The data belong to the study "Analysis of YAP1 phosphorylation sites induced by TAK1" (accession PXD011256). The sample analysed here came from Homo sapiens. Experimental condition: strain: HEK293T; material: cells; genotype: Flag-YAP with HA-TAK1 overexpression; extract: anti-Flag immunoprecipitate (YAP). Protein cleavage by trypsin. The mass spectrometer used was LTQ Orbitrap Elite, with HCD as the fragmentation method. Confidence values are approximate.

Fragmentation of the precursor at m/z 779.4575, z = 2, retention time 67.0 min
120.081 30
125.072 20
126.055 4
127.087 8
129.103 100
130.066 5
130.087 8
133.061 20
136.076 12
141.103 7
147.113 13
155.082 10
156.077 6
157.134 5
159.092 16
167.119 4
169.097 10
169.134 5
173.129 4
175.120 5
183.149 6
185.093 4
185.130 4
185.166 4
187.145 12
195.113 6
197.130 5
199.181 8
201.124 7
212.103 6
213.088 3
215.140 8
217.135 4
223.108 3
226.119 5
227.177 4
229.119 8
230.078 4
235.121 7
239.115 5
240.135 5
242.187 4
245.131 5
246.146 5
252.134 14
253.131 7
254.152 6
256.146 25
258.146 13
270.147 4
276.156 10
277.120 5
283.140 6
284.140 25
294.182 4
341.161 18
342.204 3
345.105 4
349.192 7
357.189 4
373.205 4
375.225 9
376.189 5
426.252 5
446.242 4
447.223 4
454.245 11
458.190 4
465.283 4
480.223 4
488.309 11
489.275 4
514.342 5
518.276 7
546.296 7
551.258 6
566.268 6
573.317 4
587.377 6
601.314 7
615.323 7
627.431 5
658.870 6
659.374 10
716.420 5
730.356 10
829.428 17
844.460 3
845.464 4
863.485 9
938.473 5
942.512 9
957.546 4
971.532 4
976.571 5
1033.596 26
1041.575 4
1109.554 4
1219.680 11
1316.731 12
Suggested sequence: LKPWGLFEVLVEK - 0.99
Formula: C77H120N16O18 | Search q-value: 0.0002 | Protein: SRSF protein kinase 1 (SRPK1, Q96SB4) | Protein's organism: Homo sapiens
What each peak is: 120.081 = immonium F; 129.103 = y1-H2O; 130.087 = y1-NH3; 147.113 = y1; 159.092 = immonium W; 242.187 = b2; 258.146 = y2-H2O; 276.156 = y2; 341.161 = int PWG; 342.204 = int EVL; 375.225 = y3; 376.189 = int FEV; 447.223 = int GLFE; 454.245 = int PWGL; 488.309 = y4; 489.275 = int LFEV; 587.377 = y5; 601.314 = int PWGLF; 658.870 = y11(2+); 716.420 = y6; 730.356 = int PWGLFE; 863.485 = y7; 971.532 = b8; 976.571 = y8; 1033.596 = y9; 1219.680 = y10; 1316.731 = y11